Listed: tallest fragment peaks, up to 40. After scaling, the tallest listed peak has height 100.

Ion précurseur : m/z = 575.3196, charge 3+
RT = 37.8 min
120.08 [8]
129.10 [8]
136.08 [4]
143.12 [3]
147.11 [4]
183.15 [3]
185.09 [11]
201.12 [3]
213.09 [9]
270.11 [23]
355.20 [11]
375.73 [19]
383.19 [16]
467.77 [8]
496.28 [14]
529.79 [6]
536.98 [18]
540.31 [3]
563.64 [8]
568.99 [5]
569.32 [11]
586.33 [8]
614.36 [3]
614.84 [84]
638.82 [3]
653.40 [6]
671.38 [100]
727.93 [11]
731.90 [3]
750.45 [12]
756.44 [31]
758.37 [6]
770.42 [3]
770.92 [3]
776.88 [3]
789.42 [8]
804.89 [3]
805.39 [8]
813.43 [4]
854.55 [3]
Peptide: DPGLLGLQREGGATLAR
Estimated confidence: 90%
Modifications: none
Calculated mass: 1722.9377 Da
Explained intensity: 71%
Bonds covered: 7 of 16
Neutral mass: 1722.937 Da
Residues the ladder does not order: Q8-R17
Fragment assignments:
- 185.09: a2
- 213.09: b2
- 270.11: b3
- 355.20: a4
- 383.19: b4
- 496.28: b5
- 529.79: y10(2+)
- 536.98: y16(3+)
- 569.32: p-H2O(3+)
- 586.33: y11(2+)
- 614.84: y12(2+)
- 671.38: y13(2+)
- 727.93: y14(2+)
- 756.44: y15(2+)

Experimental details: Sample details: run type: standard. Fragmentation mode: HCD. These are synthetic peptides, not a digest.